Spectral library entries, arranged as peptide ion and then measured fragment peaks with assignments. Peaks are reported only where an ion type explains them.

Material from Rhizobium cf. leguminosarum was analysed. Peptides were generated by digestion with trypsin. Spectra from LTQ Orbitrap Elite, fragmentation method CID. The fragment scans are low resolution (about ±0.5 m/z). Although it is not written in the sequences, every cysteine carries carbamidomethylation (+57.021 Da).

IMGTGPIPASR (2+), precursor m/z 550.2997
174.90 (Intensität 3) = y1
216.92 (Intensität 11) = a2
244.87 (Intensität 12) = b2 or y2-17
261.86 (Intensität 3) = y2
301.93 (Intensität 3) = b3
384.94 (Intensität 4) = b4-18
403.00 (Intensität 10) = b4
404.18 (Intensität 3) = b4 M+1
412.15 (Intensität 3) = y4-18
419.09 (Intensität 14) = y9-18^2+
428.00 (Intensität 8) = y9^2+
430.04 (Intensität 50) = y4
431.04 (Intensität 9) = y4 M+1
442.02 (Intensität 10) = b5-18
460.03 (Intensität 11) = b5
493.60 (Intensität 14) = y10^2+
541.19 (Intensität 100) = precursor-18^2+
640.26 (Intensität 34) = y6
641.27 (Intensität 14) = y6 M+1
652.21 (Intensität 22) = b7-18
653.23 (Intensität 5) = b7-18 M+1
670.18 (Intensität 12) = b7
671.28 (Intensität 5) = b7 M+1
697.33 (Intensität 36) = y7
698.20 (Intensität 13) = y7 M+1
798.35 (Intensität 8) = y8
837.29 (Intensität 7) = y9-18
855.35 (Intensität 57) = y9
856.36 (Intensität 31) = y9 M+1
Chance of being right: 99%

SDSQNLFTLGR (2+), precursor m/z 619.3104
231.99 (Intensität 14) = y2
446.15 (Intensität 59) = y4
518.11 (Intensität 53) = y9^2+
532.11 (Intensität 13) = b5
593.21 (Intensität 100) = y5
594.22 (Intensität 20) = y5 M+1
610.19 (Intensität 93) = precursor-18^2+
645.17 (Intensität 26) = b6
706.34 (Intensität 25) = y6
792.26 (Intensität 16) = b7
820.35 (Intensität 39) = y7
821.30 (Intensität 20) = y7 M+1
893.29 (Intensität 12) = b8
988.32 (Intensität 17) = b9-18
1006.43 (Intensität 14) = b9
Chance of being right: 99%

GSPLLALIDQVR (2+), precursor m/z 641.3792
273.93 (Intensität 12) = y2
354.93 (Intensität 11) = b4
402.04 (Intensität 22) = y3
450.09 (Intensität 17) = b5-18
468.12 (Intensität 34) = b5
517.16 (Intensität 76) = y4
518.09 (Intensität 12) = y4 M+1
521.15 (Intensität 18) = b6-18
539.18 (Intensität 42) = b6
569.20 (Intensität 100) = y10^2+
612.09 (Intensität 7) = y5-18
630.20 (Intensität 79) = y5
631.17 (Intensität 10) = y5 M+1
632.35 (Intensität 21) = precursor-18^2+
634.23 (Intensität 15) = b7-18
652.20 (Intensität 38) = b7
743.28 (Intensität 60) = y6
744.27 (Intensität 9) = y6 M+1
747.37 (Intensität 20) = b8-18
748.37 (Intensität 9) = b8-18 M+1
765.35 (Intensität 62) = b8
766.29 (Intensität 10) = b8 M+1
814.35 (Intensität 90) = y7
815.29 (Intensität 9) = y7 M+1
880.29 (Intensität 14) = b9
927.37 (Intensität 21) = y8
1008.36 (Intensität 22) = b10
1107.55 (Intensität 50) = b11
1108.55 (Intensität 16) = b11 M+1
Chance of being right: 99%